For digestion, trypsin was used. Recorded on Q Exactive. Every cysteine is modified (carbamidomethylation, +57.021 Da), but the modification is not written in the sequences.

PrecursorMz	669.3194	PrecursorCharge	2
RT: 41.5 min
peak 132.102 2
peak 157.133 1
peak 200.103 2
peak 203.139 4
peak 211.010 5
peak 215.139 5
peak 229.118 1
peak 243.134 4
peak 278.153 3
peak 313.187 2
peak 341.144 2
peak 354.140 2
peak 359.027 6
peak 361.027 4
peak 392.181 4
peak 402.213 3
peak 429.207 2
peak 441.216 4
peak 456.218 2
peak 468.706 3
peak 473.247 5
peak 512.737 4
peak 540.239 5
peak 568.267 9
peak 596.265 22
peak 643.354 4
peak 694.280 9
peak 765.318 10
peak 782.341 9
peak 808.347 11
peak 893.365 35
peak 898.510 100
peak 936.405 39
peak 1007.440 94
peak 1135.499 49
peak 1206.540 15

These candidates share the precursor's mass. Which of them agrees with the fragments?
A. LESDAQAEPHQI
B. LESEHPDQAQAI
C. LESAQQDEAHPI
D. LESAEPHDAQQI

B - LESEHPDQAQAI.

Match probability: 0.99
Peak assignments: 132.102 -> y1, 203.139 -> y2, 243.134 -> b2, 596.265 -> b5, 808.347 -> b7, 936.405 -> b8, 468.706 -> b8(2+), 1007.440 -> b9, 1135.499 -> b10, 1206.540 -> b11, 313.187 -> y3-H2O, 215.139 -> a2, 200.103 -> internal QA, 341.144 -> internal PDQ, 354.140 -> internal SEH, 540.239 -> internal PDQAQ